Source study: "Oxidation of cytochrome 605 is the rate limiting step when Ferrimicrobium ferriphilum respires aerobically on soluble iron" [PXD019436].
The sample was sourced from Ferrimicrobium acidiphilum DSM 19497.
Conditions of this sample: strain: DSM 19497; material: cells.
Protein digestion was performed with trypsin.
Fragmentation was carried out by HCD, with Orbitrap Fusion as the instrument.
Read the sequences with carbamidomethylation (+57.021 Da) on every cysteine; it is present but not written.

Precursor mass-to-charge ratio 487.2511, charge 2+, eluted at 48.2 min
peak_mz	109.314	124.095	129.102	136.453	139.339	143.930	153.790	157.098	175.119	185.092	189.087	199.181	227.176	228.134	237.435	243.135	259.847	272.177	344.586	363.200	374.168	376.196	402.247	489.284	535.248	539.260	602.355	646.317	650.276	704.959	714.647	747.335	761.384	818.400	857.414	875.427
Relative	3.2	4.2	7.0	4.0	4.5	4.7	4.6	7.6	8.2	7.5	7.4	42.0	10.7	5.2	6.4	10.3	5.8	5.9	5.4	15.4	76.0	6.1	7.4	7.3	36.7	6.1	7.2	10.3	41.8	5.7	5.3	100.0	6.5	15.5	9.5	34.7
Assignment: LIPDGDSTR
How sure: 0.99
Precursor mass error: +0.0 ppm; Bond coverage: 5 of 8; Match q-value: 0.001; From protein: Carbon monoxide dehydrogenase subunit G (CoxG) (FEAC_06330, A0A0D8FX17); Organism: Ferrimicrobium acidiphilum; Order not fixed by the main ion series: G5-D6, S7-T8
Identified fragments: y1+ at 175.119 | y3+ at 363.200 | y5+ at 535.248 | y6+ at 650.276 | y7+ at 747.335 | y7++ at 374.168 | b2+ at 227.176 | a2+ at 199.181 | internal ST at 189.087